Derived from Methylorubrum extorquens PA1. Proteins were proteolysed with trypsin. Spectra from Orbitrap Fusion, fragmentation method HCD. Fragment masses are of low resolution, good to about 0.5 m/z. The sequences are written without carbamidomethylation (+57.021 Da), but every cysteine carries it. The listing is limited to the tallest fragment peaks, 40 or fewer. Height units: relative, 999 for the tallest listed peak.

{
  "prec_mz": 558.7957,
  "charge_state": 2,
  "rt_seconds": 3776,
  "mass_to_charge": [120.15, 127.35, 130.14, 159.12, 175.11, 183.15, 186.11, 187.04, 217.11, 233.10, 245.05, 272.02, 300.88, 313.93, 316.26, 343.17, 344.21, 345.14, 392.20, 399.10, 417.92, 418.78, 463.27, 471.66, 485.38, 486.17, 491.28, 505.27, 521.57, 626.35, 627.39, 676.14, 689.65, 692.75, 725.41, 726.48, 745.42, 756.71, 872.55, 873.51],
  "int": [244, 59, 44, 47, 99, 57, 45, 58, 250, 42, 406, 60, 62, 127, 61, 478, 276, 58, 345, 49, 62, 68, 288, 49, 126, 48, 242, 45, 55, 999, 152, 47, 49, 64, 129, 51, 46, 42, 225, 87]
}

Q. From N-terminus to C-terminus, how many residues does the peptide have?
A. Length: 10 residues.

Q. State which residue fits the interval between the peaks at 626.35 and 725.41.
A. Gap 99.06: valine (V), residue mass 99.07.

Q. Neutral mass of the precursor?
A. With 1.00728 as the proton mass, (m/z − 1.00728) × 2 = 1115.577 Da.

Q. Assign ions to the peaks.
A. {"175.11": "y1 +R", "343.17": "y3 +PA", "626.35": "y6 +PAD", "313.93": "y6^2", "725.41": "y7 +V", "872.55": "y8 +F", "485.38": "y9^2 +P", "245.05": "b2 +FP", "392.20": "b3 +F", "491.28": "b4 +V", "217.11": "a2", "463.27": "a4", "627.39": "y6 iso1", "726.48": "y7 iso1", "873.51": "y8 iso1"}

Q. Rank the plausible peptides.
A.
1. FPFVPADPAR | very high, 99%